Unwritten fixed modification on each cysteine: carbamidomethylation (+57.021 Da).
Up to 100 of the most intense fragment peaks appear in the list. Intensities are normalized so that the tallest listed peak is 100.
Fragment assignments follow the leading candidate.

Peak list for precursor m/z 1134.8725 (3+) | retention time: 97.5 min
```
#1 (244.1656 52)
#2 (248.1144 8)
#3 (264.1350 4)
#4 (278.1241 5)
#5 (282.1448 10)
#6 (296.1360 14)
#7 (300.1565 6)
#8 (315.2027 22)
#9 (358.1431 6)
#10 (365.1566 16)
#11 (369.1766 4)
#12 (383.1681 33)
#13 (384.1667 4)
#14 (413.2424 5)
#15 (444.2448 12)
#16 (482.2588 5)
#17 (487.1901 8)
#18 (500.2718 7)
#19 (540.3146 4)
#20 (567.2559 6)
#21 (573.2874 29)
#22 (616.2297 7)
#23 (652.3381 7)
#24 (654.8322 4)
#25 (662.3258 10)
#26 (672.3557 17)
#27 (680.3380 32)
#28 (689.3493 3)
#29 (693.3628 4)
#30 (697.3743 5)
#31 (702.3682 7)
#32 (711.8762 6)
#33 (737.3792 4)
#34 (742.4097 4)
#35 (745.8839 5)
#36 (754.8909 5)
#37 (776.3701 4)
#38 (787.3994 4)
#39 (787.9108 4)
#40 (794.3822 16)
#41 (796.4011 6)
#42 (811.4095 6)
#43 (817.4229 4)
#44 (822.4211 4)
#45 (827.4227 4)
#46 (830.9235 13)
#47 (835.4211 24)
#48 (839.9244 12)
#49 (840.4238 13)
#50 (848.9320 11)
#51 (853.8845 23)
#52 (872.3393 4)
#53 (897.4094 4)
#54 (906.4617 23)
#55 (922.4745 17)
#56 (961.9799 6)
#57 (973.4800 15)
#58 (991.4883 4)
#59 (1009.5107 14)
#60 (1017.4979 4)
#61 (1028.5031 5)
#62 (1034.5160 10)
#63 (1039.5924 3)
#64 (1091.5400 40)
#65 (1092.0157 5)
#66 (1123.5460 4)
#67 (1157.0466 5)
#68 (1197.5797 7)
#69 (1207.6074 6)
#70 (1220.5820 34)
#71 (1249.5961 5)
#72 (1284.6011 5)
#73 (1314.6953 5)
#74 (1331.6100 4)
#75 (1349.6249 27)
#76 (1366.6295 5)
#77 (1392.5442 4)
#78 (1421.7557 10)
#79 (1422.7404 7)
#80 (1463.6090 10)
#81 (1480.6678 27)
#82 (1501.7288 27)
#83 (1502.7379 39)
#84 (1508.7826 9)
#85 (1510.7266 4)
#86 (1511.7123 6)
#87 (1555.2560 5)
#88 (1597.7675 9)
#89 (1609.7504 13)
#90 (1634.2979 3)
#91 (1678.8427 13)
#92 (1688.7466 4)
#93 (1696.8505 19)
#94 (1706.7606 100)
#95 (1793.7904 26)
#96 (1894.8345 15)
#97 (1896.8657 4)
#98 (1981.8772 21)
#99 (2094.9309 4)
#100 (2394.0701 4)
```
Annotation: 244.1656 y2 +PK | 315.2027 y3 +A | 444.2448 y4 +E | 573.2874 y5 +E | 672.3557 y6 +V | 835.4211 y7 +Y | 906.4617 y8 +A | 1034.5160 y9 +Q | 1091.5400 y10 +G | 1220.5820 y11 +E | 1349.6249 y12 +E | 1480.6678 y13 +M | 1706.7606 y15 +PE | 853.8845 y15 2+ | 1793.7904 y16 +S | 897.4094 y16 2+ | 1894.8345 y17 +T | 1981.8772 y18 +S | 1510.7266 y28 2+ | 1597.7675 y30 2+ +SS | 296.1360 b3 +HAS | 383.1681 b4 +S | 567.2559 b6 +PS | 680.3380 b7 +I | 794.3822 b8 +N | 922.4745 b9 +K | 1009.5107 b10 +S | 1207.6074 b12 +PT | 654.8322 b13 2+ +T | 1421.7557 b14 +L | 1508.7826 b15 +S | 754.8909 b15 2+ | 1696.8505 b17 +TS | 848.9320 b17 2+ | 961.9799 b19 2+ +PE | 1092.0157 b21 2+ +ME | 1284.6011 b25 2+ | 1017.4979 y9-NH3 | 1331.6100 y12-H2O | 1688.7466 y15-H2O | 1501.7288 y28-H2O 2+ | 278.1241 b3-H2O | 365.1566 b4-H2O | 662.3258 b7-H2O | 776.3701 b8-H2O | 991.4883 b10-H2O | 702.3682 b14-H2O 2+ | 745.8839 b15-H2O 2+ | 796.4011 b16-H2O 2+ | 1678.8427 b17-H2O | 839.9244 b17-H2O 2+ | 840.4238 b17-NH3 2+ | 652.3381 a7 | 282.1448 internal-PTT-H2O | 300.1565 internal-PTT | 358.1431 internal-PEM | 413.2424 internal-PTTL | 487.1901 internal-PEME | 500.2718 internal-PTTLS | 540.3146 internal-PSINK | 616.2297 internal-PEMEE
Call: HASSPSINKSPTTLSTSPEMEEGQAYVEEAPK - 0.99
Bonds covered: 26 of 31; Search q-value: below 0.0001; Source protein: Uncharacterized protein (LtaPh_2808600, A0A640KKI8); Organism: Leishmania tarentolae; Precursor neutral mass: 3401.596 Da

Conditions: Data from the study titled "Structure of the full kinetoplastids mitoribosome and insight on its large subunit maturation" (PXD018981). Organisms in this study: Leishmania tarentolae and Trypanosoma cruzi cruzi. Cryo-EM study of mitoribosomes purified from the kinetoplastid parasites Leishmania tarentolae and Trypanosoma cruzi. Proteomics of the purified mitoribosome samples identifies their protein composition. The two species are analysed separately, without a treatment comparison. The digesting enzyme was trypsin. The measurements used Q Exactive as the mass spectrometer and HCD for fragmentation.